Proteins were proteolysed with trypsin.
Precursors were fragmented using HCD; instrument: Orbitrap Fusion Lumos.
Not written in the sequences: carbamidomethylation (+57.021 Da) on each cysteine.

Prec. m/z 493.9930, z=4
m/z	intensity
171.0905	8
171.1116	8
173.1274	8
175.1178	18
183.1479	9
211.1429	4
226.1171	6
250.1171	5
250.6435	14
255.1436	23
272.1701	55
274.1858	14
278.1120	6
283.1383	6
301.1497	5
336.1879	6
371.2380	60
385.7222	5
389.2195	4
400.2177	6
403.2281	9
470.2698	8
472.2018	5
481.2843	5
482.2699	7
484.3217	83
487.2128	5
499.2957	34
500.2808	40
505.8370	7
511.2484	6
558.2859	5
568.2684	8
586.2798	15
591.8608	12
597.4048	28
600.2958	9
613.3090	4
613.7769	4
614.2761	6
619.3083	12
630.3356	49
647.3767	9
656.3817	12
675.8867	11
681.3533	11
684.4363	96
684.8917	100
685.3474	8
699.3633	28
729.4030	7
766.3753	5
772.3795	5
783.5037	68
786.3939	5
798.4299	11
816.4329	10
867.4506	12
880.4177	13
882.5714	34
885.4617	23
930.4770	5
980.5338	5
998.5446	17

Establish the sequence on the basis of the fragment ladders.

With m/z 493.9930 and charge 4+, the precursor has a neutral mass of 1971.943 Da.

For the y series, read from the C-terminus and start from water plus a proton (19.018):
y1 175.1178: +156.1000 = R
y2 272.1701: +97.0523 = P
y3 371.2380: +99.0679 = V
y4 499.2957: +128.0577 = Q
y5 630.3356: +131.0399 = M
y6 729.4030: +99.0674 = V
y7 816.4329: +87.0299 = S
y8 930.4770: +114.0441 = N
From the final y ion to the full peptide (MH+): 1042.47 = an unresolved gap

b-ion series, N-terminus onward, starting at 1.007 (a proton):
b ion 389.2195: +388.2122 = an unresolved gap
b ion 619.3083: +230.0888 = a gap, perhaps E + T
b ion 766.3753: +147.0670 = F
b ion 880.4177: +114.0424 = N

Between the cleavages of b 880.4177 and y 930.4770, by the precursor mass: 163.06 = Y

Together the steps give [gap 388.2122][gap 230.0888]FNYNSVMQVPR, with each open stretch written as its mass.

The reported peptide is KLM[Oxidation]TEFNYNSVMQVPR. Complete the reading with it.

KLM[Oxidation] weighs 388.214, for the gap of 388.2122.
TE weighs 230.090, for the gap of 230.0888.
Calculated mass 1971.955 Da; observed 1971.943 Da.

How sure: very strong
Ions assigned: y1 175.1178 | y2 272.1701 | y3 371.2380 | y4 499.2957 | y5 630.3356 | y6 729.4030 | y7 816.4329 | y8 930.4770 | b3 389.2195 | b5 619.3083 | b6 766.3753 | b7 880.4177 | y2-NH3 255.1436 | y4-H2O 481.2843 | y4-NH3 482.2699 | y5-NH3 613.3090 | y7-H2O 798.4299 | b5-H2O^2 301.1497 | b10-H2O^2 613.7769 | b10-H2O^2 M+1 614.2761